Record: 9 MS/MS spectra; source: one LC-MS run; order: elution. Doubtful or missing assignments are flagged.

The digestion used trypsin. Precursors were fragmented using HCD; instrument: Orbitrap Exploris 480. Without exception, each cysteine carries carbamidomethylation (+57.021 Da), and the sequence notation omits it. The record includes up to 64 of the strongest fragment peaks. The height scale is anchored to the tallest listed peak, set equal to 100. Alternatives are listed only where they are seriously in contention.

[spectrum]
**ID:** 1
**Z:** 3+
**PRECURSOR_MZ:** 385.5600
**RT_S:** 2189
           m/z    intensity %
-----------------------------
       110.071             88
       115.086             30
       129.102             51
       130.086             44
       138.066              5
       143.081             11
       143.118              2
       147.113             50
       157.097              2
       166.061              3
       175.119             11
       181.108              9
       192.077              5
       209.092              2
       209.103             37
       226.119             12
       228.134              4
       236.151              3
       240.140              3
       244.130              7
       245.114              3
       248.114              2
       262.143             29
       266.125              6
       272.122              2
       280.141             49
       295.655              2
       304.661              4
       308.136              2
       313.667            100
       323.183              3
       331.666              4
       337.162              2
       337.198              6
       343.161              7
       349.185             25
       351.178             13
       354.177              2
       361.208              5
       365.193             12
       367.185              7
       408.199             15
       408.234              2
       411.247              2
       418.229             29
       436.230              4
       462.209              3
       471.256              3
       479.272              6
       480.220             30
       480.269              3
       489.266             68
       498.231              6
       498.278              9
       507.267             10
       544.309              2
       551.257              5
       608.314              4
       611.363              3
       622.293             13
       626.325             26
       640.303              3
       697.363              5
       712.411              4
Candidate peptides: no reliable match

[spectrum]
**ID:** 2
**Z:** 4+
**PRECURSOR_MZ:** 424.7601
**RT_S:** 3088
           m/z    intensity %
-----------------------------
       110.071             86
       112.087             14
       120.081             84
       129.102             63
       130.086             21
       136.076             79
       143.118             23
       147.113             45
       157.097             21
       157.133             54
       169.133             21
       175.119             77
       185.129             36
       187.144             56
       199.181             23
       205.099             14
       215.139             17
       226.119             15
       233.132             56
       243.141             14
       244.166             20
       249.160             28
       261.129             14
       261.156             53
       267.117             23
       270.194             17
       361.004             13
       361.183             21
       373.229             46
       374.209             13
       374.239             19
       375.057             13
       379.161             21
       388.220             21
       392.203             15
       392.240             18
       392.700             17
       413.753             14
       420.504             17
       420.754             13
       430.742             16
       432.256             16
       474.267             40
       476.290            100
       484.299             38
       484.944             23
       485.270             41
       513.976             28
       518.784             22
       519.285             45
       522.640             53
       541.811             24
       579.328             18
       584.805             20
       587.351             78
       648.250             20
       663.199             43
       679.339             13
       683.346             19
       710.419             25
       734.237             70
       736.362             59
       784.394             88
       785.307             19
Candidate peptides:
  LLRRPTVDMIGLRR [probable, 90%]
Modifications: none | Molecular formula: C73H134N26O18S | Precursor mass error: +1.3 ppm | Explained intensity: 19% | Cleavages seen: 5 of 13 | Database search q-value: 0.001
Fragment annotation: {"476.290": "b8++", "175.119": "y1", "373.229": "y6++", "484.299": "y4-NH3", "541.811": "b9++", "199.181": "a2", "579.328": "y10++", "270.194": "b4++", "420.504": "parent-NH3++++", "430.742": "y7++", "112.087": "Imm-R-NH3", "420.754": "parent-NH3++++ 13C"}

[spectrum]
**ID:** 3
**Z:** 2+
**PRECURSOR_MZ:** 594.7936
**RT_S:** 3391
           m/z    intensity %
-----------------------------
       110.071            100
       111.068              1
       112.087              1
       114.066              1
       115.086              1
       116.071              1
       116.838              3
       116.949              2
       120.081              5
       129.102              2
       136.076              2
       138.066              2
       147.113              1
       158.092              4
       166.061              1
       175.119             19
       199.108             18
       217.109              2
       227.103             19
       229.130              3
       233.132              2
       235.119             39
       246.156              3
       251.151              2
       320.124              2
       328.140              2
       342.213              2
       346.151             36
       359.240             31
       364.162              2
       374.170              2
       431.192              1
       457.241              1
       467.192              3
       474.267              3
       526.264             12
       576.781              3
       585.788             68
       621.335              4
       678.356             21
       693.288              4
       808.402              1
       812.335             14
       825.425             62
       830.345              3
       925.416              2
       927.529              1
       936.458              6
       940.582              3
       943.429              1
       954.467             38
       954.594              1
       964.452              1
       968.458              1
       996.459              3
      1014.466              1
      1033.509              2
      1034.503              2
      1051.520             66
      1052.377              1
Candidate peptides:
  HPEFGFDIAR [secure, 99%]
Modifications: none | Molecular formula: C55H77N15O15 | Precursor mass error: +0.2 ppm | Explained intensity: 95% | Cleavages seen: 9 of 9 | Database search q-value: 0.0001
Fragment annotation: {"110.071": "Imm-H", "585.788": "parent-H2O++", "1051.520": "y9", "825.425": "y7", "235.119": "b2", "954.467": "y8", "346.151": "b3-H2O", "359.240": "y3", "678.356": "y6", "175.119": "y1", "227.103": "int(PE)", "199.108": "int(PE-CO)", "812.335": "b7-H2O", "526.264": "y9++", "936.458": "y8-H2O", "120.081": "Imm-F", "158.092": "y1-NH3", "621.335": "y5", "693.288": "int(PEFGFD)", "229.130": "y2-NH3", "996.459": "b9-H2O", "467.192": "int(FGFD)", "246.156": "y2", "474.267": "y4", "830.345": "b7", "374.170": "int(PEF)", "925.416": "b8-H2O", "1034.503": "y9-NH3", "217.109": "b2-H2O", "364.162": "b3", "320.124": "int(GFD)", "1033.509": "y9-H2O", "342.213": "y3-NH3", "1014.466": "b9", "431.192": "int(PEFG)", "808.402": "y7-NH3", "112.087": "Imm-R-NH3", "457.241": "y4-NH3", "943.429": "b8"}

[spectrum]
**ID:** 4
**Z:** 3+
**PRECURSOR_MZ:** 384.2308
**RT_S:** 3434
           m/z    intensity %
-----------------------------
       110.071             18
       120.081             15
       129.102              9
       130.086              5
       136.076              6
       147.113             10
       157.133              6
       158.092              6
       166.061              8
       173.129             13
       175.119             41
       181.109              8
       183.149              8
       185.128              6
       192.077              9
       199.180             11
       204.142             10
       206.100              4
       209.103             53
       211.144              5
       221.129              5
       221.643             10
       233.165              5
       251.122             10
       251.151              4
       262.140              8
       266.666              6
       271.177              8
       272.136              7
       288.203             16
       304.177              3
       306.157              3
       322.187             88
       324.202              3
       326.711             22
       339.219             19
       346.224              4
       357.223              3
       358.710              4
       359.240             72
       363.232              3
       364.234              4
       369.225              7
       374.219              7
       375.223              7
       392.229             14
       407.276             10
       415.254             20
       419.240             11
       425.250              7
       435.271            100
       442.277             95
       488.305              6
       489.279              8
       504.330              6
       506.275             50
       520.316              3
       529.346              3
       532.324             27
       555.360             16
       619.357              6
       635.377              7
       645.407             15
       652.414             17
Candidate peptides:
  AHILPLM[Oxidation]ALR [secure, 99%]
Modifications: oxidation on M7 | Molecular formula: C52H91N15O12S | Precursor mass error: +1.2 ppm | Explained intensity: 74% | Cleavages seen: 8 of 9 | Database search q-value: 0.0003
Fragment annotation: {"435.271": "b4", "442.277": "y4-CH4SO", "322.187": "b3", "359.240": "y3", "209.103": "b2", "506.275": "y4", "175.119": "y1", "532.324": "b5", "326.711": "y6-CH4SO++", "415.254": "y7++", "110.071": "Imm-H", "652.414": "y6-CH4SO", "555.360": "y5-CH4SO", "288.203": "y2", "645.407": "b6", "407.276": "a4", "181.109": "a2", "271.177": "y2-NH3", "183.149": "int(LP-CO)", "504.330": "a5", "157.133": "int(AL-CO)", "266.666": "b5++", "185.128": "int(AL)", "158.092": "y1-NH3", "619.357": "y5", "211.144": "int(LP)", "251.151": "int(HI)", "358.710": "y6++", "364.234": "int(HIL)", "304.177": "b3-H2O"}

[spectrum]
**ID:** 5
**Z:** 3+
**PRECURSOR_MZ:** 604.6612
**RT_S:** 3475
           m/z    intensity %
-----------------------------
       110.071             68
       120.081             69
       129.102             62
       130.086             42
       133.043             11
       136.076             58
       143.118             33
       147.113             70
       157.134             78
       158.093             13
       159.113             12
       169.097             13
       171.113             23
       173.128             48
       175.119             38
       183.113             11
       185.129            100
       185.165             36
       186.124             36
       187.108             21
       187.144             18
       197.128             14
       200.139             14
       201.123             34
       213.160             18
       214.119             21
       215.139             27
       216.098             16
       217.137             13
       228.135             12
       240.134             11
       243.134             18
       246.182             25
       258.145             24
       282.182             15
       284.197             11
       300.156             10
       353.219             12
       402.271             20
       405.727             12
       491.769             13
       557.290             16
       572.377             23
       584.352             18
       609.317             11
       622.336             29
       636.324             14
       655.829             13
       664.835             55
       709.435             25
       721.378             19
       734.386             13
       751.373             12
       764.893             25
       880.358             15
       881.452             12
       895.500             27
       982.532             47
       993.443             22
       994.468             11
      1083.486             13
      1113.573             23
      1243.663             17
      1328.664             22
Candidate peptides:
  LAVSLGGTMSGEHGIGVVK [secure, 99%]
Modifications: none | Molecular formula: C78H134N22O25S | Precursor mass error: +0.4 ppm | Explained intensity: 63% | Cleavages seen: 14 of 18 | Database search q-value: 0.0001
Fragment annotation: {"185.129": "b2", "157.134": "a2", "147.113": "y1", "110.071": "Imm-H", "129.102": "y1-H2O", "664.835": "y14++", "173.128": "y3++", "982.532": "y10", "130.086": "y1-NH3", "201.123": "int(SL)", "143.118": "int(AV-CO)", "895.500": "y9", "246.182": "y2", "764.893": "y16++", "709.435": "y7", "258.145": "int(AVS)", "171.113": "int(AV)", "572.377": "y6", "1113.573": "y11", "1328.664": "y14", "187.108": "int(VS)", "402.271": "y4", "721.378": "y15++", "557.290": "y11++", "216.098": "int(GGT)", "636.324": "y13++", "169.097": "int(VS-H2O)", "655.829": "y14-H2O++", "491.769": "y10++", "159.113": "int(VS-CO)", "353.219": "b4-H2O", "228.135": "int(LGG)", "183.113": "int(SL-H2O)", "284.197": "b3", "240.134": "int(AVS-H2O)"}

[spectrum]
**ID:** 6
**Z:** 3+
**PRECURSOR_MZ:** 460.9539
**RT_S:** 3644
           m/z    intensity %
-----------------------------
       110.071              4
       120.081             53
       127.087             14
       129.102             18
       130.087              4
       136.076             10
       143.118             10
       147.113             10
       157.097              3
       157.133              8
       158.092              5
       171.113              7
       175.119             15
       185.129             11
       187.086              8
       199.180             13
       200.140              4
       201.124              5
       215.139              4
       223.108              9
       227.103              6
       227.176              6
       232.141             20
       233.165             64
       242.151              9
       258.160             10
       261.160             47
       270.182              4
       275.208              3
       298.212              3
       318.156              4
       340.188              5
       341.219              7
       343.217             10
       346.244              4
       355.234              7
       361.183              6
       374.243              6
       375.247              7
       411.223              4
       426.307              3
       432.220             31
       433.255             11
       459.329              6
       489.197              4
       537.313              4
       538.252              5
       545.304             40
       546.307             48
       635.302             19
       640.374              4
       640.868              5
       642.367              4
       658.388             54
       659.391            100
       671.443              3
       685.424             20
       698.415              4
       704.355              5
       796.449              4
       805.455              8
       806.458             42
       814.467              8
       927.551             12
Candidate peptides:
  VGLAILEPEIAKK [probable, 90%]
Modifications: none | Molecular formula: C64H113N15O18 | Precursor mass error: +0.8 ppm | Explained intensity: 13% | Cleavages seen: 10 of 12 | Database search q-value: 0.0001
Fragment annotation: {"685.424": "y6", "129.102": "a2", "927.551": "y8", "147.113": "y1", "343.217": "y6++", "814.467": "y7", "341.219": "b4", "459.329": "y4", "270.182": "b3", "346.244": "y3", "130.087": "y1-NH3", "796.449": "y7-H2O", "157.097": "b2", "275.208": "y2"}

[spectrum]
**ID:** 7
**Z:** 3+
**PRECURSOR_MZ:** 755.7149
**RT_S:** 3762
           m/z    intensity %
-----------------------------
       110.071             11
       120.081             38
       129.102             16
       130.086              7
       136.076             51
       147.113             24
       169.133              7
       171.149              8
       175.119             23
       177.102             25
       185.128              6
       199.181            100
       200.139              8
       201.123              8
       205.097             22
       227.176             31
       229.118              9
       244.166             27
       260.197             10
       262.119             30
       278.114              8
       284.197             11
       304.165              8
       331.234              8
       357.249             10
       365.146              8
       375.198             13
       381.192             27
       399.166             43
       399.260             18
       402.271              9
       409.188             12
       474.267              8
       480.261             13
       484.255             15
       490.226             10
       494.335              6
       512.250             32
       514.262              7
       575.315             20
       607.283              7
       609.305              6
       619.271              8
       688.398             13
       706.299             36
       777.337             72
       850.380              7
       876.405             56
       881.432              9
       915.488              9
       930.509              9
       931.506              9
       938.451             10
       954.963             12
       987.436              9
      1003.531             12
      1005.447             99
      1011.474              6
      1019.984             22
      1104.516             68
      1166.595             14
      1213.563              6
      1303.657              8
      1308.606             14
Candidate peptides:
  LIYNSIEEHYTEEELAAIK [secure, 99%]
Modifications: none | Molecular formula: C102H157N23O35 | Precursor mass error: +0.7 ppm | Explained intensity: 28% | Cleavages seen: 10 of 18 | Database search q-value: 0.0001
Fragment annotation: {"199.181": "a2", "136.076": "Imm-Y", "227.176": "b2", "147.113": "y1", "1019.984": "y17++", "129.102": "y1-H2O", "1166.595": "y10", "1003.531": "y9", "110.071": "Imm-H", "938.451": "y16++", "260.197": "y2", "881.432": "y15++", "402.271": "y4", "331.234": "y3", "1303.657": "y11", "365.146": "int(YNS)", "130.086": "y1-NH3", "1011.474": "y17-NH3++"}

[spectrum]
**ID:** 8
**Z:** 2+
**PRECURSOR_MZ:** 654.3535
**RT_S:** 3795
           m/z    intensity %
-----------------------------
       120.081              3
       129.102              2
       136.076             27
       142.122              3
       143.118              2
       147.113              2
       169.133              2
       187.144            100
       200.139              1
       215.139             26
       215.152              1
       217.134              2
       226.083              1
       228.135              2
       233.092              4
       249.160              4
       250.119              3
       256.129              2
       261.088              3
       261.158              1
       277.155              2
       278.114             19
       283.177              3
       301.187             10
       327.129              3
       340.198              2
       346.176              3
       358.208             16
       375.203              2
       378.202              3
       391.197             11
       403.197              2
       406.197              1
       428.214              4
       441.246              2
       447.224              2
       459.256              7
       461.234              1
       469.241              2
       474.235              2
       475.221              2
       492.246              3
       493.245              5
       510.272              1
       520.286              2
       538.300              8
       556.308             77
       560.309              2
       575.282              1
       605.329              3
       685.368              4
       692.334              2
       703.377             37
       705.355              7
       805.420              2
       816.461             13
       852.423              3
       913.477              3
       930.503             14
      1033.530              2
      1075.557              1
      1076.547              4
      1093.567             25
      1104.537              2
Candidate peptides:
  TIYNLFPTGPGK [secure, 99%]
Modifications: none | Molecular formula: C62H94N14O17 | Precursor mass error: +0.2 ppm | Explained intensity: 87% | Cleavages seen: 9 of 11 | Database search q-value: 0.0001
Fragment annotation: {"187.144": "a2", "556.308": "y6", "703.377": "y7", "136.076": "Imm-Y", "215.139": "b2", "1093.567": "y10", "278.114": "int(YN)", "358.208": "y4", "930.503": "y9", "816.461": "y8", "391.197": "int(IYN)", "301.187": "y3", "538.300": "y6-H2O", "459.256": "y5", "685.368": "y7-H2O", "1076.547": "y10-NH3", "346.176": "int(FPT)", "605.329": "b5", "250.119": "int(YN-CO)", "492.246": "b4", "913.477": "y9-NH3", "378.202": "b3", "120.081": "Imm-F", "283.177": "y3-H2O", "129.102": "y1-H2O", "474.235": "b4-H2O", "228.135": "int(NL)", "441.246": "y5-H2O", "475.221": "b4-NH3", "375.203": "int(NLF)", "256.129": "int(PTG)", "147.113": "y1", "340.198": "y4-H2O", "403.197": "int(FPTG)", "261.158": "int(LF)", "200.139": "int(NL-CO)", "1075.557": "y10-H2O"}
Likely interfering peptide: YIEVIGEFSPR (2+, m/z 655.34): b2 277.155, b3 406.197, y6 692.334, y7 805.420, y9 1033.530

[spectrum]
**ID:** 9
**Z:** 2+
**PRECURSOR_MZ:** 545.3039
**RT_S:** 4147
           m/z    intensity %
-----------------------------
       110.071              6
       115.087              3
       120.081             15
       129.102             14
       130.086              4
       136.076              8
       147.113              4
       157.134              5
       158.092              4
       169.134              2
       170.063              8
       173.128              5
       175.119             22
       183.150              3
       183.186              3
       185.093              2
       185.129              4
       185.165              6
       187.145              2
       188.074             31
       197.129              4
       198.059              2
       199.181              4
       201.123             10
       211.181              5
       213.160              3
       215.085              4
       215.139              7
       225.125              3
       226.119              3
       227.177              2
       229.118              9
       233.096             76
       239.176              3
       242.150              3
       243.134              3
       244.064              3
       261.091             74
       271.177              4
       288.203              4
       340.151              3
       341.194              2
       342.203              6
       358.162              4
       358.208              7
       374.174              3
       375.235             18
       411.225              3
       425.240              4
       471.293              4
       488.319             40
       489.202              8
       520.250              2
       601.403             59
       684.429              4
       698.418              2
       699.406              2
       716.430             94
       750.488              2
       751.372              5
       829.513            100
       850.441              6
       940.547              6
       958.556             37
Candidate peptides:
  MEIDILSLR [secure, 99%]
Modifications: none | Molecular formula: C47H84N12O15S | Precursor mass error: +3.0 ppm | Explained intensity: 77% | Cleavages seen: 8 of 8 | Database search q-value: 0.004
Fragment annotation: {"829.513": "y7", "716.430": "y6", "233.096": "a2", "261.091": "b2", "601.403": "y5", "488.319": "y4", "958.556": "y8", "175.119": "y1", "375.235": "y3", "201.123": "int(LS)", "229.118": "int(ID)", "489.202": "b4", "358.208": "y3-NH3", "215.139": "int(EI-CO)", "342.203": "int(IDI)", "940.547": "y8-H2O", "173.128": "int(LS-CO)", "271.177": "y2-NH3", "158.092": "y1-NH3", "358.162": "int(EID)", "471.293": "y4-NH3", "199.181": "int(IL-CO)", "288.203": "y2", "243.134": "int(EI)", "374.174": "b3", "225.125": "int(EI-H2O)", "340.151": "int(EID-H2O)", "699.406": "y6-NH3", "698.418": "y6-H2O", "227.177": "int(IL)"}